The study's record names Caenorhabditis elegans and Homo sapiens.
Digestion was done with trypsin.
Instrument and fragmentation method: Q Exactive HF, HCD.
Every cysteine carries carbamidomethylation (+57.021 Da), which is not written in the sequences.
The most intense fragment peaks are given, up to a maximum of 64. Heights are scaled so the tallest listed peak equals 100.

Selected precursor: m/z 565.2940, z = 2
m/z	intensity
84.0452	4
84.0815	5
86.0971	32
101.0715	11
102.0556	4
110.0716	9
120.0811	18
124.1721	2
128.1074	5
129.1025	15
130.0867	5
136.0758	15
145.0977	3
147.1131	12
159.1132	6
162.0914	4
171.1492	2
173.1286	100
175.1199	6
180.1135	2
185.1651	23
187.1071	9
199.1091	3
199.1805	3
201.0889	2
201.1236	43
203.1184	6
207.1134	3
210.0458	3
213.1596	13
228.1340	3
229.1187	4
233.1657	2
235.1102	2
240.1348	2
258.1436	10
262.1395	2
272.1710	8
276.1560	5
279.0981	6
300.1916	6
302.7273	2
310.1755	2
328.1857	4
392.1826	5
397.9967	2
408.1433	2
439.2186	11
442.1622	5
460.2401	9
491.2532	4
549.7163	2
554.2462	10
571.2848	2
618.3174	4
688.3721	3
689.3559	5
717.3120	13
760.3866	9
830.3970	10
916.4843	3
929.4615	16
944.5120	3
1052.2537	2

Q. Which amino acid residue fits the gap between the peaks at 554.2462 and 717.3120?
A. Taking the difference yields 163.0658, in agreement with tyrosine (Y), residue mass 163.0633.

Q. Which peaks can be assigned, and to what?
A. y1 147.1131 | y2 276.1560 | y3 439.2186 | y4 554.2462 | y5 717.3120 | y6 830.3970 | y7 929.4615 | b2 201.1236 | b3 300.1916 | y1-18 129.1025 | y1-17 130.0867 | y2-18 258.1436 | a2 173.1286 | internal-VL-28 185.1651 | internal-VL 213.1596 | internal-YD 279.0981 | internal-LYD 392.1826 | internal-DYE 408.1433 | internal-YDY 442.1622 | internal-VLYD 491.2532 | Imm-E-18 84.0452 | Imm-K-17 84.0815 | Imm-L/I 86.0971 | Imm-E 102.0556 | Imm-Y 136.0758

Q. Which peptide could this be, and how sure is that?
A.
1) TVVLYDYEK, 99%

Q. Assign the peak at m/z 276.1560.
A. The peak at m/z 276.1560 is assigned to y2, which represents the last 2 residues (EK), charge 1+.

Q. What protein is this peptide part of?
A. Pre-mRNA-processing factor 19 (prp-19, Q10051, Caenorhabditis elegans), residues 232 to 240.

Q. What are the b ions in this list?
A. b2 and b3.

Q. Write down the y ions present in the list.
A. y1, y2, y3, y4, y5, y6 and y7.